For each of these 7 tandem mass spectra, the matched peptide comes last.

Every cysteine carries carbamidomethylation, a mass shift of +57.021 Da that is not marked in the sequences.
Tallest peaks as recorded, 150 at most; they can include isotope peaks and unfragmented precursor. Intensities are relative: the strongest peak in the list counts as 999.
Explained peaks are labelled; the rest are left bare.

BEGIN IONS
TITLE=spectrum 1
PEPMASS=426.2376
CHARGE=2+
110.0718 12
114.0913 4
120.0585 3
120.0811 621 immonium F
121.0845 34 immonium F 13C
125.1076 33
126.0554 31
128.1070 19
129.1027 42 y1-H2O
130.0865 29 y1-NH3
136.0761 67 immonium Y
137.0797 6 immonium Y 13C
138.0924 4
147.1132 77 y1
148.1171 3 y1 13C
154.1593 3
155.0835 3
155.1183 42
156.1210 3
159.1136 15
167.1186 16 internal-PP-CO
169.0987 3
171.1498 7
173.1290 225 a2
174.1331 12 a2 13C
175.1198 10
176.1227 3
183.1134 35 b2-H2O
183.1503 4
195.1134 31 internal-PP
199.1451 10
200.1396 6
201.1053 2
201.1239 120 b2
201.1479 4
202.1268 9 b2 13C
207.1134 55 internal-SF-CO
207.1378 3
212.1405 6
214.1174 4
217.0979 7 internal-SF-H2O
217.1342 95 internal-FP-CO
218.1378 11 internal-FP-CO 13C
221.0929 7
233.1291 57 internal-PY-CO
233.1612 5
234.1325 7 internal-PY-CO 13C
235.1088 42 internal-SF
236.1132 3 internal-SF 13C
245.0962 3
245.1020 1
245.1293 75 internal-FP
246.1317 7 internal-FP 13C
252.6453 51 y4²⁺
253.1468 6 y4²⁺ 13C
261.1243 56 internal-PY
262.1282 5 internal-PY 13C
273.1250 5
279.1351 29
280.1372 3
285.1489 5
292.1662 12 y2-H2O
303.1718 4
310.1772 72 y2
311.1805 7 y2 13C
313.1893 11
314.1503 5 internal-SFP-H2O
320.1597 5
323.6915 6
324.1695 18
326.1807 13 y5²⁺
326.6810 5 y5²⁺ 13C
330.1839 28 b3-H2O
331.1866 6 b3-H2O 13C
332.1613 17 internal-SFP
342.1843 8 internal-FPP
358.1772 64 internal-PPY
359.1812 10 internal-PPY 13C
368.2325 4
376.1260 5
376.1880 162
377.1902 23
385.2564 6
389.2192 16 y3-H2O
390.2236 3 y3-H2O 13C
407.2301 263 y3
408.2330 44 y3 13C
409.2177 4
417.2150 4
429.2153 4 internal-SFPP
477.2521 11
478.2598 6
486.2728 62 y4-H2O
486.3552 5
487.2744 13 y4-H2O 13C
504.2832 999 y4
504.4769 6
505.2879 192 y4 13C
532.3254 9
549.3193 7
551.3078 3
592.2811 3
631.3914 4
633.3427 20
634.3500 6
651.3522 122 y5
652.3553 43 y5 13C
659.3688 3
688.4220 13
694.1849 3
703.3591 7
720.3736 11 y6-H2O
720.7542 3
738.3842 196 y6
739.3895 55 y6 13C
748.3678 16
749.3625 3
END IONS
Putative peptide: LSFPPYK
Match probability: 99%
Other candidates: n/a

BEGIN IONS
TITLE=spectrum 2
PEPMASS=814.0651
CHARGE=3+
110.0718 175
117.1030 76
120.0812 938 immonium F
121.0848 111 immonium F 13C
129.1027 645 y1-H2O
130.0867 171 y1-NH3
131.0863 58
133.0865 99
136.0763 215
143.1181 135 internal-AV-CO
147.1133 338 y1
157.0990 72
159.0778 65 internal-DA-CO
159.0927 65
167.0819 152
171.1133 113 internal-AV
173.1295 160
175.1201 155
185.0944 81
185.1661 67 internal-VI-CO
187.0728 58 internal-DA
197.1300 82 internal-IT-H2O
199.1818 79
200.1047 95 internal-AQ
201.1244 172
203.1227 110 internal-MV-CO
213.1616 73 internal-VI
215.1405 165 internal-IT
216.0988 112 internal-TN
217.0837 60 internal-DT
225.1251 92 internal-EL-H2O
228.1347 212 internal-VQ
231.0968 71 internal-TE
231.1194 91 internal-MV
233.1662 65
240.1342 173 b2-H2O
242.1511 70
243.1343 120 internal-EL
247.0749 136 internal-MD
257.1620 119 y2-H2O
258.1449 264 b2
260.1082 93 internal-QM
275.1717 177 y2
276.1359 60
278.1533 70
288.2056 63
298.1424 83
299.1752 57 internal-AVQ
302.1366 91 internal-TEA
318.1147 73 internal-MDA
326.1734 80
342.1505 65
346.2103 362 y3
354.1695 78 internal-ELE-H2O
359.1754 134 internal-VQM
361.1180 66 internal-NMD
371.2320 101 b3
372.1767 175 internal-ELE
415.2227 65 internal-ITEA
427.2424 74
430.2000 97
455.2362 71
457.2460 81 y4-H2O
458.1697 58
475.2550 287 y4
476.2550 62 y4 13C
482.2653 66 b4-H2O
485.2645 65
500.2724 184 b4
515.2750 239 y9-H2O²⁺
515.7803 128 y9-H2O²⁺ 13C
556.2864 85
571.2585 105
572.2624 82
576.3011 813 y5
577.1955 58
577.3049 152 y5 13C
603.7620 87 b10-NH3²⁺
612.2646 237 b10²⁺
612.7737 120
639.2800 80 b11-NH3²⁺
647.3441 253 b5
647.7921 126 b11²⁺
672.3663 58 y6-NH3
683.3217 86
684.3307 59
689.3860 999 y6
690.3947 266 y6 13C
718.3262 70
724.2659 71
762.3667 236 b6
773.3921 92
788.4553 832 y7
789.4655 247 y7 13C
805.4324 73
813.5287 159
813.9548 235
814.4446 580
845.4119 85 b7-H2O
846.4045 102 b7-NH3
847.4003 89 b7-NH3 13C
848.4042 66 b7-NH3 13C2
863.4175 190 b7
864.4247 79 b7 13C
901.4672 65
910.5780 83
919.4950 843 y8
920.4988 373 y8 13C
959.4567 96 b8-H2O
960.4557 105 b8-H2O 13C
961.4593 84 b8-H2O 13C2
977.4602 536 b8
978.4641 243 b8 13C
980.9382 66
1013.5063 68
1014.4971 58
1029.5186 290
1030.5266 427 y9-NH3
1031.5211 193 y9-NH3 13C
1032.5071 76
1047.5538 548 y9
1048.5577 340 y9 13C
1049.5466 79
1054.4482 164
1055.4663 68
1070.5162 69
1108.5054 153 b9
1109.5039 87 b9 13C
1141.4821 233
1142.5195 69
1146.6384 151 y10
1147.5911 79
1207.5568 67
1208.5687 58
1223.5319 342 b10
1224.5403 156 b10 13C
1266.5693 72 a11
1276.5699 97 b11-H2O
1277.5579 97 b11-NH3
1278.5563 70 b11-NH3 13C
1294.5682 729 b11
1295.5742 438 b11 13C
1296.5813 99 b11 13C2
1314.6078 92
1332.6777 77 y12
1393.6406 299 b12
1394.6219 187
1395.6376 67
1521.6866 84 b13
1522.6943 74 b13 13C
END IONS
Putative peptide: KELEFDTNMDAVQMVITEAQK
Match probability: 99%
Other candidates: n/a

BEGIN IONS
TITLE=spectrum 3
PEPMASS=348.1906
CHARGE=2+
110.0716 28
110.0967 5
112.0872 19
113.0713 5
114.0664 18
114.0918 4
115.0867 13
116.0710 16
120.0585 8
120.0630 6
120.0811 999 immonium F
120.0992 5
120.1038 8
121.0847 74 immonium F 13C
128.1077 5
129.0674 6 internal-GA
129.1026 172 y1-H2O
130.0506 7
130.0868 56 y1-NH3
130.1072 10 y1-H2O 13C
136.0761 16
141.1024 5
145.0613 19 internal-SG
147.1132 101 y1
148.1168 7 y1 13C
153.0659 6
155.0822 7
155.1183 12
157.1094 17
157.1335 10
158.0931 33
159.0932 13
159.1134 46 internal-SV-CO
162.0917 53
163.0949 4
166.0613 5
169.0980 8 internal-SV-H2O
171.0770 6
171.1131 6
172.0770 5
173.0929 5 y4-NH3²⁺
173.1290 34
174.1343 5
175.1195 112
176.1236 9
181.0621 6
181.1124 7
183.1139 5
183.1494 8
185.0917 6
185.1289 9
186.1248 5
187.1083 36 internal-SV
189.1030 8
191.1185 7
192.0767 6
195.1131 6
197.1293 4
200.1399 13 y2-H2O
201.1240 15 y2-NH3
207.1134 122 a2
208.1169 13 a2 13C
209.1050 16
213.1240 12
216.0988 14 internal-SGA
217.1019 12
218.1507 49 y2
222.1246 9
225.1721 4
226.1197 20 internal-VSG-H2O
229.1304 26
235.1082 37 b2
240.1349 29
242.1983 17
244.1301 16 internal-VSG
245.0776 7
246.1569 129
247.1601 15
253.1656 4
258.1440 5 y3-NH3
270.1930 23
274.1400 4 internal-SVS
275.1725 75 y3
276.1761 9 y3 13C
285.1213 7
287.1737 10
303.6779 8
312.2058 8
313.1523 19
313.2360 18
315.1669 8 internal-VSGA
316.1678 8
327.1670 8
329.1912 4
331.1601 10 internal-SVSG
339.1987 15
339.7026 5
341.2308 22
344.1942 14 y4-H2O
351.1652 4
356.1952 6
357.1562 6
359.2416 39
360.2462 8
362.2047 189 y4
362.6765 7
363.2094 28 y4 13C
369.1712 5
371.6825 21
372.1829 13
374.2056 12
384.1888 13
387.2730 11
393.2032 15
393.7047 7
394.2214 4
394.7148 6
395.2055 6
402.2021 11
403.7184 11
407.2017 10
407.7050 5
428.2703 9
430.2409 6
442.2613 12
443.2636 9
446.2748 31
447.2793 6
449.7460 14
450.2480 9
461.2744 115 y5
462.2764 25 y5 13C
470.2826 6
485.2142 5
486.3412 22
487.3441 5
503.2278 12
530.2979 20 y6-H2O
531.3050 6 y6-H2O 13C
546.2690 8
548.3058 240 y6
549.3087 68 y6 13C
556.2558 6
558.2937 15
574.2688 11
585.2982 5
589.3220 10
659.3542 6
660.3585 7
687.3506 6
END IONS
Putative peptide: FSVSGAK
Match probability: 99%
Other candidates: n/a

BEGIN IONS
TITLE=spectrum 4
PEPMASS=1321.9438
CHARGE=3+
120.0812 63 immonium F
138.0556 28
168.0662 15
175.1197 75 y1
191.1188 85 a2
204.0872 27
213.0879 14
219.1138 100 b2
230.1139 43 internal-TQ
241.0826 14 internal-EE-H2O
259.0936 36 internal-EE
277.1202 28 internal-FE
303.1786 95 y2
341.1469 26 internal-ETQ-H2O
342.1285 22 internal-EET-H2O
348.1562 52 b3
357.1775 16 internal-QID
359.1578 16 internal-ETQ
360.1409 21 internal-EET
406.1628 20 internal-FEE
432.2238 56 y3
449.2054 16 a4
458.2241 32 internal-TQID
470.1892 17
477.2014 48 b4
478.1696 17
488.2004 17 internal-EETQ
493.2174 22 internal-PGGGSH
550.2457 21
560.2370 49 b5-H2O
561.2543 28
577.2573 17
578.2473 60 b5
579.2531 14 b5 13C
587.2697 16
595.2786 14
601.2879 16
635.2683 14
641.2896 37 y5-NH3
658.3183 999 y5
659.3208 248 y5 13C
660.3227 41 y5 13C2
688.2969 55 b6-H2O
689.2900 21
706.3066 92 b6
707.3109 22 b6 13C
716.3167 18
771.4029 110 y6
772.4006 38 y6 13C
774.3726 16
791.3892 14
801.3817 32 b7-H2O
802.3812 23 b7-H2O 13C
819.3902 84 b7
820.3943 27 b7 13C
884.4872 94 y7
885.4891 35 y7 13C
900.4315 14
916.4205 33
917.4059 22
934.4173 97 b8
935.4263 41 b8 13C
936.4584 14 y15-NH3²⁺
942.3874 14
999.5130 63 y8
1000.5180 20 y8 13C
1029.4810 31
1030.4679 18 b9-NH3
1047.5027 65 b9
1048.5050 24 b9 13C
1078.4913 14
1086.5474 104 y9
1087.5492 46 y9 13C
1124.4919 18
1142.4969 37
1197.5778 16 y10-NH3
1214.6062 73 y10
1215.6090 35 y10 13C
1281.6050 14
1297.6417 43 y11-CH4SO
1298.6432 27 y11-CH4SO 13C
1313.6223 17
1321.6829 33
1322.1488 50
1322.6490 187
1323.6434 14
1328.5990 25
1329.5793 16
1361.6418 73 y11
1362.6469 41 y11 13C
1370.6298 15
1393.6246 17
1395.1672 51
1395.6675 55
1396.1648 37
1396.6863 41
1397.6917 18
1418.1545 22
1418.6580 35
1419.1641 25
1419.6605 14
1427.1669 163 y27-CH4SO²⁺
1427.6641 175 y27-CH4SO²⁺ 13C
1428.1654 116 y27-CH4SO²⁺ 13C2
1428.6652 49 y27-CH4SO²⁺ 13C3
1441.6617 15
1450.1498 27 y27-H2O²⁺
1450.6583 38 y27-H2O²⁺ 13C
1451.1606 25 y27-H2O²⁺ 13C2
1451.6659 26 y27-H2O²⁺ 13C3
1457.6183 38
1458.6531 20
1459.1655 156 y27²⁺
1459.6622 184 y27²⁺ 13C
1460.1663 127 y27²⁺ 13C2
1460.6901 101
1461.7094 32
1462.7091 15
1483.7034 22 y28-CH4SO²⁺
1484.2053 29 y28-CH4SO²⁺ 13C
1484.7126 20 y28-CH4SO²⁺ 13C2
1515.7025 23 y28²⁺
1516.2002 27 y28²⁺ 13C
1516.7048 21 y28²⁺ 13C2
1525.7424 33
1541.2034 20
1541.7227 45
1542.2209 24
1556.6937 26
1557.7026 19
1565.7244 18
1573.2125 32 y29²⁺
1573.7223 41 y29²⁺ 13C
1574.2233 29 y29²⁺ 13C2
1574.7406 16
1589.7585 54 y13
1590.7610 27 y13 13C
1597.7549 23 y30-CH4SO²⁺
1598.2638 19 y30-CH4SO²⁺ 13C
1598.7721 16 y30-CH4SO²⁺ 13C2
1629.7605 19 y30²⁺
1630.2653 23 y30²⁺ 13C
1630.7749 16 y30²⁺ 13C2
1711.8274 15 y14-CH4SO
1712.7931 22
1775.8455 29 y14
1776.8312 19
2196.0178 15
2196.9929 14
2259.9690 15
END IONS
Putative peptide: AFEETQIDIPGGGSHGGSTM[+15.9949]SLWEVM[+15.9949]QSDLIPEEQR
Match probability: 99%
Other candidates: n/a

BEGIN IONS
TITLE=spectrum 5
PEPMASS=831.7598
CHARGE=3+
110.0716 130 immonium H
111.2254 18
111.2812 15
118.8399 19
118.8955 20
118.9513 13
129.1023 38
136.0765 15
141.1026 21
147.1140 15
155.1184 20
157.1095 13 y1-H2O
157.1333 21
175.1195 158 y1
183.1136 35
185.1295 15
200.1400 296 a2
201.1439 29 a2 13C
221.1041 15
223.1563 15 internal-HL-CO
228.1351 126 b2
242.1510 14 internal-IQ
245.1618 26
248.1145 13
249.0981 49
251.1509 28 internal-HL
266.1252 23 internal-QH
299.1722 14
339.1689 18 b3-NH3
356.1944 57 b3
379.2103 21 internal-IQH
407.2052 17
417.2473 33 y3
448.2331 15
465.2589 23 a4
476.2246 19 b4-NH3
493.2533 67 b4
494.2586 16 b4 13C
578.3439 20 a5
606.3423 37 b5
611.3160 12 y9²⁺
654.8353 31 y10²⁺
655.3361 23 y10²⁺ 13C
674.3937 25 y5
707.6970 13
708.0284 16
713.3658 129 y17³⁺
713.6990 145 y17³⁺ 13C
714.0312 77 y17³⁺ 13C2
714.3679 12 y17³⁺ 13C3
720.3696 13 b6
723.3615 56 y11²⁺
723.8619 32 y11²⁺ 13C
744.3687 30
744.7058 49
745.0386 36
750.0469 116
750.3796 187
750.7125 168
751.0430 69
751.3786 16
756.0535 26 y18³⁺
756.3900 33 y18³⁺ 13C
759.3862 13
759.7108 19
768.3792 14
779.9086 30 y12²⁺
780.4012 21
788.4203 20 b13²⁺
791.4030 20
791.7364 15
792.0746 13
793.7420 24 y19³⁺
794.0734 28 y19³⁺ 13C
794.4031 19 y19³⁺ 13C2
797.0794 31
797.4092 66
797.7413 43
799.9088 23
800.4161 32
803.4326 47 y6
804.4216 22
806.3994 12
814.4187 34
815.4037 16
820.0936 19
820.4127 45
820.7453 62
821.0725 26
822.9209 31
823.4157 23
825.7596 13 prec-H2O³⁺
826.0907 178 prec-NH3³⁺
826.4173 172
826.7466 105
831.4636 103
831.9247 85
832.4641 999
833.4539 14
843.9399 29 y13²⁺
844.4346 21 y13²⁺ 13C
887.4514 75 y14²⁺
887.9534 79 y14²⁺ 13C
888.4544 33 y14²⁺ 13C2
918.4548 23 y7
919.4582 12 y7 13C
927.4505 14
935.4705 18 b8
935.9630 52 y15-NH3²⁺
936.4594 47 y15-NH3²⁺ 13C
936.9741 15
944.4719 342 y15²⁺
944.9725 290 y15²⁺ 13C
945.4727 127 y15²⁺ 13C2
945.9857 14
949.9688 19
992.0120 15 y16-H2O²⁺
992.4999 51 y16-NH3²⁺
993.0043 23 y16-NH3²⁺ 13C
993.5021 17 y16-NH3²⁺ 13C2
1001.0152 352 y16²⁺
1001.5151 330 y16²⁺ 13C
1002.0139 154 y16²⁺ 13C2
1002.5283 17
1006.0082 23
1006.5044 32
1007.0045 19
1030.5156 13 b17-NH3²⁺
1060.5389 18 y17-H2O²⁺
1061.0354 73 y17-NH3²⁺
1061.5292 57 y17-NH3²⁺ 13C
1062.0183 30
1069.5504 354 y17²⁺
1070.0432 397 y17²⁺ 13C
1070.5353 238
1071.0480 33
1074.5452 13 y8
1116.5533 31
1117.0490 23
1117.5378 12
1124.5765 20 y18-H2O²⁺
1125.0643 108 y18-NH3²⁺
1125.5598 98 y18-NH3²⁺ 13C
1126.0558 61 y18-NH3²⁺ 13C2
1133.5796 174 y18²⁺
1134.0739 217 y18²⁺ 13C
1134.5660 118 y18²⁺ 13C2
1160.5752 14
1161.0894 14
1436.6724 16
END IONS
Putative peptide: NIQHLNSQIHSFRDEKELER
Match probability: 99%
Other candidates: n/a

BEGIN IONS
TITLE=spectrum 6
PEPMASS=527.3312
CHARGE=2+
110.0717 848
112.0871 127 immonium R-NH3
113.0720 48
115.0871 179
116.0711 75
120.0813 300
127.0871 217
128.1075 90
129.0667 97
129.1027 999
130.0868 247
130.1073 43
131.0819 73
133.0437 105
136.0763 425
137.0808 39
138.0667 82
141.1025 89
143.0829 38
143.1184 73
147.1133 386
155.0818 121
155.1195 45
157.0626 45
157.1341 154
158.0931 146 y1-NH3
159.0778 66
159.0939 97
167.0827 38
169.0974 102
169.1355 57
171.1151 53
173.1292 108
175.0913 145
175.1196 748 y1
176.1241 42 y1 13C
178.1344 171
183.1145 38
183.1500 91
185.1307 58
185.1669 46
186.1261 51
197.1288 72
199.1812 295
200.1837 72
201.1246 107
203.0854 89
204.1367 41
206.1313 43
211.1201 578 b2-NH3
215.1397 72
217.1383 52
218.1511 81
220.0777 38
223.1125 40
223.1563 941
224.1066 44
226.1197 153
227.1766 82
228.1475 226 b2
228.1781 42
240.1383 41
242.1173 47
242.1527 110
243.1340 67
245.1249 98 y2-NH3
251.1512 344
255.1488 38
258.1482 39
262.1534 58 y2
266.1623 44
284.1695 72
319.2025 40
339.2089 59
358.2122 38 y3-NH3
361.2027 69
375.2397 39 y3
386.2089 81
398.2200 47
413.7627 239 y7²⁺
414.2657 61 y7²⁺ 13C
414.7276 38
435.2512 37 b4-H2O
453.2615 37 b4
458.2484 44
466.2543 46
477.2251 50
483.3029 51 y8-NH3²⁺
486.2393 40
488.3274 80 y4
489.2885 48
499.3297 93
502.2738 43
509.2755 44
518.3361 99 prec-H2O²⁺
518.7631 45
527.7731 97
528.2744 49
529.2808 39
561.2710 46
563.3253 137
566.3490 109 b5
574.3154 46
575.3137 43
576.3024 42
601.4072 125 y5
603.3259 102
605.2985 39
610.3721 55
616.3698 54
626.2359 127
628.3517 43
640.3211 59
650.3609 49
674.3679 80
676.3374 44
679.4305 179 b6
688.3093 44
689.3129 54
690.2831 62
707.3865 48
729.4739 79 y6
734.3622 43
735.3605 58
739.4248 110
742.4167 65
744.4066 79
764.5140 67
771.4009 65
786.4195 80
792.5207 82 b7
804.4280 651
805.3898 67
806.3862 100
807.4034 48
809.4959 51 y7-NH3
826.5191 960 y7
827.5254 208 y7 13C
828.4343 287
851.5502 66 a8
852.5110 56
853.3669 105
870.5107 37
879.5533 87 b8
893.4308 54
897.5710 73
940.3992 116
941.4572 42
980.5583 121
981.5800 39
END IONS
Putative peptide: ARPQLILSR
Match probability: 99%
Other candidates: n/a

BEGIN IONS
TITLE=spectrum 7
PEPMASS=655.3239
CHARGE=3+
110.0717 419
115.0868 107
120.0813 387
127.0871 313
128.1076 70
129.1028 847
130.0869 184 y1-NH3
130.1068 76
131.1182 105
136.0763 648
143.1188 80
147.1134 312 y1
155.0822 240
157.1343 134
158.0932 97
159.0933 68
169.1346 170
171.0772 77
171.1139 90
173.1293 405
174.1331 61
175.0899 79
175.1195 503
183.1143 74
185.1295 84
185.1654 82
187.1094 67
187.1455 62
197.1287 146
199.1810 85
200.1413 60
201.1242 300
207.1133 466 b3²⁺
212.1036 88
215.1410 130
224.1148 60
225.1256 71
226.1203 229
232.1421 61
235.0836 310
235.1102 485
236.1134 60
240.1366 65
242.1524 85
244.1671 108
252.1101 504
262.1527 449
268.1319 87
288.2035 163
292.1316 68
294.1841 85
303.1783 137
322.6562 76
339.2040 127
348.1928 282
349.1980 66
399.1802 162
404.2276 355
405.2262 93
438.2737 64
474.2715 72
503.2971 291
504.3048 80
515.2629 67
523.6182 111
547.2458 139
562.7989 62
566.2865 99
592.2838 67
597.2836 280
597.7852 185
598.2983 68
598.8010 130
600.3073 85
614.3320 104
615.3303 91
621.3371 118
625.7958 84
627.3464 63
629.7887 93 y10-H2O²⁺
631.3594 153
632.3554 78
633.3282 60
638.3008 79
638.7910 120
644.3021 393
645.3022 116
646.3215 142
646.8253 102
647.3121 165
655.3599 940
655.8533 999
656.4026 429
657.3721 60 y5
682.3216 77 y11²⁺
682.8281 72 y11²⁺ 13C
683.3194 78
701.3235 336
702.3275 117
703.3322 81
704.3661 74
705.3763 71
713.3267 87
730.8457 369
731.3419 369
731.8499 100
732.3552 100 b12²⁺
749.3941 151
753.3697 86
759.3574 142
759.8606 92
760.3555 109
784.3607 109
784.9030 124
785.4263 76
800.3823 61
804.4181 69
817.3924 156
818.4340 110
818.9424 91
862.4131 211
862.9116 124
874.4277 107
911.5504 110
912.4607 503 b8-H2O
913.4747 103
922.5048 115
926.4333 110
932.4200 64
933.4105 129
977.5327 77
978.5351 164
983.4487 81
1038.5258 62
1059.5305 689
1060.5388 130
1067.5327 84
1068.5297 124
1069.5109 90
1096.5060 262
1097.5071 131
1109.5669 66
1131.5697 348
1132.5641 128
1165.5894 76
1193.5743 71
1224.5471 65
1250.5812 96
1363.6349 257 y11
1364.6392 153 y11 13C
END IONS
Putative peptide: QQRSTSIEETM[+15.9949]RPQEK
Match probability: 90%
Other candidates: n/a

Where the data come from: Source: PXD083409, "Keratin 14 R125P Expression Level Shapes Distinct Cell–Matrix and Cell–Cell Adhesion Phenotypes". In terms of species, the sample is from Homo sapiens. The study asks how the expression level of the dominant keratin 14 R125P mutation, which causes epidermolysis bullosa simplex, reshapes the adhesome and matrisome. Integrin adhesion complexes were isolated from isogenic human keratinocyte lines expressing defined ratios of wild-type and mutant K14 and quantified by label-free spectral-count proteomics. Cleavage enzyme: trypsin. Source instrument: Q Exactive HF.